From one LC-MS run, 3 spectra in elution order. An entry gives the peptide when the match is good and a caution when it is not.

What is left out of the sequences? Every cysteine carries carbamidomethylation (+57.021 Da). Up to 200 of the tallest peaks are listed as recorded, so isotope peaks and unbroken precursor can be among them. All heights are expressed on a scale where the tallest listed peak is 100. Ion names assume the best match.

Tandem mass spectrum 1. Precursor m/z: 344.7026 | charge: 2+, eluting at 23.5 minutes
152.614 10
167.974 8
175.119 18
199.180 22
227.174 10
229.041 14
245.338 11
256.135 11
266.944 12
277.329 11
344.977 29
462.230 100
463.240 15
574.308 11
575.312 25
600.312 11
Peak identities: 199.180 (a(2)), 227.174 (b(2)), 462.230 (y(5)), 575.312 (y(6))
Rank 1: IINGKSG
Certainty: about even, 45%

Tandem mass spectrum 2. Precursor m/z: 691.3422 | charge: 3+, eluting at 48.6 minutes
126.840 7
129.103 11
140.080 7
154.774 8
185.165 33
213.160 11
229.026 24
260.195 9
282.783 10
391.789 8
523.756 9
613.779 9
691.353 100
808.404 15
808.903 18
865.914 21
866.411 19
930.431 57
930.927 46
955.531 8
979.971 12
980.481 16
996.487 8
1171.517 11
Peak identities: 129.103 (y(1)-H2O), 185.165 (a(2)), 213.160 (b(2)), 260.195 (y(2)), 523.756 (y(9)^2), 808.404 (y(14)^2), 808.903 (y(14)^2+i), 865.914 (y(15)^2), 866.411 (y(15)^2+i), 930.431 (y(16)^2), 930.927 (y(16)^2+i), 979.971 (y(17)^2), 980.481 (y(17)^2+i)
Rank 1: IVEN[Deamidated]GQERVEVEEDGQLK
Certainty: highly likely, 85%

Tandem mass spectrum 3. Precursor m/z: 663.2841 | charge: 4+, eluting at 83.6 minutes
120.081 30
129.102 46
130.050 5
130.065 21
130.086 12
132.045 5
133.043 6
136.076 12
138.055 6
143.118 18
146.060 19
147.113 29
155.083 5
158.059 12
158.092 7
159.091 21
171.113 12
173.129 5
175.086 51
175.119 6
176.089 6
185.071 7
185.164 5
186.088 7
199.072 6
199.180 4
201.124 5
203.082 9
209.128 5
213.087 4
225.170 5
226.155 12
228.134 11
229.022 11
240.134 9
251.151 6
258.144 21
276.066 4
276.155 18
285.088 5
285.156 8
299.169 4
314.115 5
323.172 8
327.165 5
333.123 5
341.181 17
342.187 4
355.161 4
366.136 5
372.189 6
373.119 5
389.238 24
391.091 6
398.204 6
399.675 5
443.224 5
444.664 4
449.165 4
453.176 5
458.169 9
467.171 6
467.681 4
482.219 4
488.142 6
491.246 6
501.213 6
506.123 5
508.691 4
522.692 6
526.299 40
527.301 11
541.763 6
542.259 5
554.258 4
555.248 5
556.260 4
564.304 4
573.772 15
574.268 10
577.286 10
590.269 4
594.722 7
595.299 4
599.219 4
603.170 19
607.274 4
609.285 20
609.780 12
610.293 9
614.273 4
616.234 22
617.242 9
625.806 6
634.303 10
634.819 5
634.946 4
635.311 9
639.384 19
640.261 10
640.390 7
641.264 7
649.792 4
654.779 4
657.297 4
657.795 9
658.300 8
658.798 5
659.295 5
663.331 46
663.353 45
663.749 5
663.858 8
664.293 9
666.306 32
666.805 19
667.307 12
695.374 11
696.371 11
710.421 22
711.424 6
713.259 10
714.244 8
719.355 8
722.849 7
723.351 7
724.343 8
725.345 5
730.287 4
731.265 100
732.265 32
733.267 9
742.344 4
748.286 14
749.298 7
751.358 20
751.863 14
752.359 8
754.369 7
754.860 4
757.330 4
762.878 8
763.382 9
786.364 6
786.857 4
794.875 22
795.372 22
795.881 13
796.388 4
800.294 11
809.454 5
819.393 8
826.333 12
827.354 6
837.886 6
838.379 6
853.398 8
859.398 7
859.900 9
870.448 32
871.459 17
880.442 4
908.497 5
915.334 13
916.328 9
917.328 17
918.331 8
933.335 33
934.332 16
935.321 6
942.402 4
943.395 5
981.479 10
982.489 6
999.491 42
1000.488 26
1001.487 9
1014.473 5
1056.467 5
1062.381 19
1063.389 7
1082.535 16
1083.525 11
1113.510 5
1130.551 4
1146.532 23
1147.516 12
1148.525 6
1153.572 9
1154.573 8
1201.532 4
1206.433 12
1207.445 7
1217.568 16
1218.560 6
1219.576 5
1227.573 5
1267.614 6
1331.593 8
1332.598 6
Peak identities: 129.102 (y(1)-H2O), 130.086 (y(1)-NH3), 133.043 (imm. C(cam)), 143.118 (GL-CO internal), 147.113 (y(1)), 158.092 (NA-CO internal), 159.091 (imm. W), 171.113 (GL internal), 186.088 (NA internal), 209.128 (b(2)-NH3), 213.087 (PD internal), 226.155 (b(2)), 228.134 (LN internal), 251.151 (LH internal), 258.144 (y(2)-H2O), 276.066 (DC internal), 276.155 (y(2)), 285.156 (GLN internal), 299.169 (LNA internal), 323.172 (b(3)-H2O), 333.123 (NAM[Oxidation] internal), 341.181 (b(3)), 342.187 (b(3)+i), 366.136 (b(6)^2), 372.189 (SGLN internal), 373.119 (PDC internal), 389.238 (y(3)), 391.091 (DCD internal), 458.169 (b(7)-H2O^2), 467.171 (b(7)^2), 482.219 (CALH internal), 488.142 (PDCD internal), 491.246 (y(8)-H2O^2), 501.213 (b(4)), 522.692 (b(8)-H2O^2), 526.299 (y(4)), 527.301 (y(4)+i), 573.772 (y(9)^2), 577.286 (y(10)-CH4SO^2), 594.722 (b(10)-H2O^2), 599.219 (b(5)-NH3), 603.170 (PDCDD internal), 609.285 (y(10)^2), 616.234 (b(5)), 617.242 (b(5)+i), 634.303 (y(11)-CH4SO^2), 639.384 (y(5)), 640.390 (y(5)+i), 657.297 (y(11)-H2O^2), 657.795 (y(11)-NH3^2), 658.300 (y(11)-NH3^2+i), 658.798 (y(11)-NH3^2+2i), 659.295 (y(11)-NH3^2+3i), 666.306 (y(11)^2), 666.805 (y(11)^2+i), 667.307 (y(11)^2+2i), 710.421 (y(6)), 711.424 (y(6)+i), 713.259 (b(6)-H2O), 714.244 (b(6)-NH3), 722.849 (y(12)^2), 723.351 (y(12)^2+i), 731.265 (b(6)), 732.265 (b(6)+i), 733.267 (b(6)+2i), 742.344 (y(13)-H2O^2), 751.358 (y(13)^2), 751.863 (y(13)^2+i), 752.359 (y(13)^2+2i), 762.878 (y(14)-CH4SO^2), 763.382 (y(14)-CH4SO^2+i), 786.364 (y(14)-NH3^2), 794.875 (y(14)^2), 795.372 (y(14)^2+i), 859.398 (y(15)^2), 859.900 (y(15)^2+i), 870.448 (y(7)), 915.334 (b(7)-H2O), 933.335 (b(7)), 934.332 (b(7)+i), 981.479 (y(8)-H2O), 982.489 (y(8)-H2O+i), 999.491 (y(8)), 1000.488 (y(8)+i), 1001.487 (y(8)+2i), 1062.381 (b(8)), 1063.389 (b(8)+i), 1082.535 (y(9)-CH4SO), 1146.532 (y(9)), 1153.572 (y(10)-CH4SO), 1154.573 (y(10)-CH4SO+i), 1206.433 (b(10)), 1207.445 (b(10)+i), 1217.568 (y(10)), 1267.614 (y(11)-CH4SO), 1331.593 (y(11)), 1332.598 (y(11)+i)
Rank 1: KPDCDDW[Oxidation]ESGLNAM[Oxidation]ECALHLEK
Certainty: highly likely, 90%

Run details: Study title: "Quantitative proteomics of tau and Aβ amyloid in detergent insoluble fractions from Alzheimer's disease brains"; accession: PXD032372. Taxon: Homo sapiens. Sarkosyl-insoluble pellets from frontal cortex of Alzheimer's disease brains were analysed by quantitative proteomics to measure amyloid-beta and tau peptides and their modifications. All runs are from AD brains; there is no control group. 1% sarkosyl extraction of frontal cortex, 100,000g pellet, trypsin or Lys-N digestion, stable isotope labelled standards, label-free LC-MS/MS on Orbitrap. Conditions of this sample: material: frontal cortex; clinical group: Alzheimer's disease. The protease used was trypsin. These are HCD spectra acquired on Orbitrap Eclipse.